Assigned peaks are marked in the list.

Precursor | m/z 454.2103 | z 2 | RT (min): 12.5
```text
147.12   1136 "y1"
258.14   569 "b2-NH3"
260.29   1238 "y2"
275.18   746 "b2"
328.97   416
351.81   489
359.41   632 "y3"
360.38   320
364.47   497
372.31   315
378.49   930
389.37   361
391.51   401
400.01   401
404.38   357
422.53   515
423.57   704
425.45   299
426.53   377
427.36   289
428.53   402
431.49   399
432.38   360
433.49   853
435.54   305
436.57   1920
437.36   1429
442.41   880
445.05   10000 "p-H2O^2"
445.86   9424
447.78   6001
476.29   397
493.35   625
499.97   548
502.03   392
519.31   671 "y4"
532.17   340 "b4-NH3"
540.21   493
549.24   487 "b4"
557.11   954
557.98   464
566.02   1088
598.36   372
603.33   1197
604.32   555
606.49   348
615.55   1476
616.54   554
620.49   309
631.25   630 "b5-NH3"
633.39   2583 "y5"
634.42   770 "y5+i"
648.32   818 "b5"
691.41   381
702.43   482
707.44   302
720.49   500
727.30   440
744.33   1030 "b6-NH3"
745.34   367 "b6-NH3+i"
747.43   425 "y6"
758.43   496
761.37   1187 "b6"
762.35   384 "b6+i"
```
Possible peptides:
1. C(cam)NNC(cam)VIK [almost certain]
Elemental formula: C35H62N12O12S2 | Theoretical neutral mass: 906.4052 Da | Share of listed intensity explained: 37% | Backbone bonds with an ion: 6 of 6 | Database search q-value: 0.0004

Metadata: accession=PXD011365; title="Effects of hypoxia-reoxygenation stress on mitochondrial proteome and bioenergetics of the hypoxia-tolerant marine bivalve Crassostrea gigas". Biological source: Magallana gigas. Recorded for this sample: material: gill mitochondria; extract: phosphoprotein-enriched mitochondrial proteins. The proteins had been digested by trypsin. Fragmentation method: CID. Expect fragment mass errors of up to 0.5 m/z.